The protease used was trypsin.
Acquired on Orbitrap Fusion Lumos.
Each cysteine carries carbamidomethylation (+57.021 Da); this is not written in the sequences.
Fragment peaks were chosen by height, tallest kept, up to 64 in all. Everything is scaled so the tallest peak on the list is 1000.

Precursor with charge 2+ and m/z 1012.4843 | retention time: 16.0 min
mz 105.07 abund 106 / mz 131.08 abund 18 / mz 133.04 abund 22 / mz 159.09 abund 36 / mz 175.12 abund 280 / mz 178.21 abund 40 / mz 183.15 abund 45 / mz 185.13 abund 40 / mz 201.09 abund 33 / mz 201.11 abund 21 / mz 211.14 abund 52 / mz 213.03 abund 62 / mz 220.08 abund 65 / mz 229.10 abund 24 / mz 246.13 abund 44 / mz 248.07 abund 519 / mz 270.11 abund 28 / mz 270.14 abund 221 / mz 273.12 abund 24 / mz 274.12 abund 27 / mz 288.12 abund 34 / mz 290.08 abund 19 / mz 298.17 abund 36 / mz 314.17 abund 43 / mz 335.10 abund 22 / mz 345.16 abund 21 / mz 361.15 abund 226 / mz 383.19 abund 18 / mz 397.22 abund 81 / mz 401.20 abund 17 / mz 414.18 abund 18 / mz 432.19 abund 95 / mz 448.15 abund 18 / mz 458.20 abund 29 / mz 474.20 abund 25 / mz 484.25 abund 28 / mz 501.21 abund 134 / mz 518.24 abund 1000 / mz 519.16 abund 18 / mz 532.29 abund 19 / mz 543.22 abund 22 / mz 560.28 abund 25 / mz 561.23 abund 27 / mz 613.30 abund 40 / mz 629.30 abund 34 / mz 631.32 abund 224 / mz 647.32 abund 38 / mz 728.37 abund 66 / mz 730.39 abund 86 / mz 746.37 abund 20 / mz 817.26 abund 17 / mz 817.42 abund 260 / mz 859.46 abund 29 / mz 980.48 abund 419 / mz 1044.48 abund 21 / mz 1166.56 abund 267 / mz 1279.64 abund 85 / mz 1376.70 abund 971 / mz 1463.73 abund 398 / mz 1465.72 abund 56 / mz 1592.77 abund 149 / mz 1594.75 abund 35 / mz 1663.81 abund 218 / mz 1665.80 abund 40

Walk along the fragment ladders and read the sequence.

For precursor m/z 1012.4843 and charge 2+: neutral mass 2022.954 Da.

The y series is read from the C-terminus and starts from water plus a proton (19.018):
y1 175.12: +156.10 = R
y(n) 518.24: +343.12 = unidentified residues
y(n) 631.32: +113.08 = L/I
y(n) 730.39: +99.07 = V
y(n) 817.42: +87.03 = S
y(n) 980.48: +163.06 = Y
y(n) 1166.56: +186.08 = W
y(n) 1279.64: +113.08 = L/I
y(n) 1376.70: +97.06 = P
y(n) 1463.73: +87.03 = S
y(n) 1592.77: +129.04 = E
y(n) 1663.81: +71.04 = A
Final y -> MH+: 360.15 = unidentified residues

The b ladder begins at 1.007 (a proton) and is read from the N-terminus:
b2 248.07: +247.06 = a gap, perhaps C(+57.02) + S
b3 361.15: +113.08 = L/I
b4 432.19: +71.04 = A
b5 561.23: +129.04 = E
b(n) 1044.48: +483.25 = unidentified residues

From these steps alone: <gap 247.06>LAESPLWYSVL<gap 343.12>R. L = Leu or Ile.

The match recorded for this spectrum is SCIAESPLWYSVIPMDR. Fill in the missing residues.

The gap of 247.06 is SC[Carbamidomethyl], calculated 247.063.
The gap of 343.12 is PMD, calculated 343.120.
Peptide mass: 2022.954 Da (calculated).

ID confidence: very strong, 99%
Marked peaks: y1 (175.12); y4 (518.24); y5 (631.32); y6 (730.39); y7 (817.42); y8 (980.48); y9 (1166.56); y10 (1279.64); y11 (1376.70); y12 (1463.73); y13 (1592.77); y14 (1663.81); b2 (248.07); b3 (361.15); b4 (432.19); b5 (561.23); b9 (1044.48); y2-NH3 (273.12); y4-NH3 (501.21); b4-H2O (414.18); b5-H2O (543.22); a2 (220.08); int. PL-CO (183.15); int. IA (185.13); int. AE (201.09); int. PM-CO (201.11); int. PL (211.14); int. PM (229.10); int. CI-CO (246.13); int. AES-H2O (270.11); int. CI (274.12); int. AES (288.12); int. SPL (298.17); int. IAE (314.17); int. CIA (345.16); int. PLW (397.22); int. IAES (401.20); int. CIAE (474.20); int. SPLW (484.25); int. PLWY (560.28); int. PLWYS (647.32); imm C(cam) (133.04); imm W (159.09)